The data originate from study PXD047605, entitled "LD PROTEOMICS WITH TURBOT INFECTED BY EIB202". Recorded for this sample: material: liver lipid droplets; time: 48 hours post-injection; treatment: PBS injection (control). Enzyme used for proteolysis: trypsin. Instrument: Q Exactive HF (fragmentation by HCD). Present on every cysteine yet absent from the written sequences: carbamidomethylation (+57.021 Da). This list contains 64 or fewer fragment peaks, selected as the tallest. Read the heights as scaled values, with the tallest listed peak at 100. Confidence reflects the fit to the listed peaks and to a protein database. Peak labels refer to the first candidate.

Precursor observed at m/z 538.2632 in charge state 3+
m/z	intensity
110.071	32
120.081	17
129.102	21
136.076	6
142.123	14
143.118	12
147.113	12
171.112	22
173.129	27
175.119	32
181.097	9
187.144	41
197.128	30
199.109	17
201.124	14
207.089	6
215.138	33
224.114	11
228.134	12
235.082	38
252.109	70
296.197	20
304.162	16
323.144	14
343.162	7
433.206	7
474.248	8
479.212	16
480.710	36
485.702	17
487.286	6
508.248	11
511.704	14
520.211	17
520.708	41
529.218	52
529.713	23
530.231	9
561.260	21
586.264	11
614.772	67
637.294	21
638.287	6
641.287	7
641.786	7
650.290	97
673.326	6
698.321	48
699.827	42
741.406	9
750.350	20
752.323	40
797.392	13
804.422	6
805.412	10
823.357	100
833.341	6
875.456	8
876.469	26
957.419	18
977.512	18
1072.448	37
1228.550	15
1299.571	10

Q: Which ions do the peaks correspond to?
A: 175.119 is y(1) +R, 304.162 is y(2) +E, 433.206 is y(3) +E, 561.260 is y(4) +Q, 698.321 is y(5) +H, 797.392 is y(6) +V, 957.419 is y(7) +C, 479.212 is y(7)++, 1072.448 is y(8) +D, 586.264 is y(9)++ +V, 1228.550 is y(10) +G, 614.772 is y(10)++, 1299.571 is y(11) +A, 650.290 is y(11)++, 699.827 is y(12)++ +V, 750.350 is y(13)++ +T, 215.138 is b(2) +IT, 641.287 is y(11)-H2O++, 641.786 is y(11)-NH3++, 197.128 is b(2)-H2O, 296.197 is b(3)-H2O, 187.144 is a(2), 143.118 is int VA-CO, 171.112 is int VA, 173.129 is int TV-CO, 201.124 is int TV, 228.134 is int VAG, 343.162 is int AGVD, 110.071 is immonium H

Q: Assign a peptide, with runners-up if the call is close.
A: ITVAGVDCVHQEER, probability 99%

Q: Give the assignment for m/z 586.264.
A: The ion observed at m/z 586.264 is y(9)++. It represents the last 9 residues (VDCVHQEER), charge 2+.